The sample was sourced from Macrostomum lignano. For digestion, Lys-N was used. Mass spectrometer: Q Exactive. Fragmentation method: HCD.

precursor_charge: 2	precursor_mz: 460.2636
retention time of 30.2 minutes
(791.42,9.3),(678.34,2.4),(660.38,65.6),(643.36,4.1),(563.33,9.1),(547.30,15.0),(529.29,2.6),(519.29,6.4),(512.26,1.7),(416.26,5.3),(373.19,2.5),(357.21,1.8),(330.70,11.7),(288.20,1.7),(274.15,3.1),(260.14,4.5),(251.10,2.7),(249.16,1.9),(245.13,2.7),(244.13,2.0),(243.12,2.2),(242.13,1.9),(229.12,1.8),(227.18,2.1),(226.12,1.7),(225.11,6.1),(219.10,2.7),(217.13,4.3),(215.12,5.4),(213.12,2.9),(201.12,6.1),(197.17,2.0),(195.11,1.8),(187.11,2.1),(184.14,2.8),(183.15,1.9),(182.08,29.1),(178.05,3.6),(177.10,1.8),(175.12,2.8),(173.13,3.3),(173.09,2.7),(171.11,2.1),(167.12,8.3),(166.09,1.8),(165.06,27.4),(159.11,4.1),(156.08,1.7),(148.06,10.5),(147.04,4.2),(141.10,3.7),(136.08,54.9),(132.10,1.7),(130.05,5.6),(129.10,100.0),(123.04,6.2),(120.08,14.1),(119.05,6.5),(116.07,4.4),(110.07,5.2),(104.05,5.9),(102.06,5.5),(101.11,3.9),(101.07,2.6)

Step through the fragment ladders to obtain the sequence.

With a charge of 2+, the precursor at m/z 460.2636 amounts to 918.513 Da as a neutral molecule.

y ions read from the C-terminal end; the starting point is water plus a proton (19.018):
y1 132.10: +113.08 = L/I
y2 288.20: +156.10 = R
y3 416.26: +128.06 = Q
y4 563.33: +147.07 = F
y5 660.38: +97.05 = P
y6 791.42: +131.04 = M
Final y -> MH+: 128.10 = K

KMPFQRL matches; calculated mass 918.511 Da. Telling L from I takes more than these masses.

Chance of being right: 99%
Labelled peaks: imm Q 101.07 | a1+ 101.11 | imm M 104.05 | imm F 120.08 | y1+ 132.10 | b2-H2O+ 242.13 | b2-NH3+ 243.12 | b2+ 260.14 | y2+ 288.20 | y5++ 330.70 | internal-PFQ 373.19 | y3+ 416.26 | internal-PFQR 529.29 | y4+ 563.33 | y5-NH3+ 643.36 | y5+ 660.38 | y6+ 791.42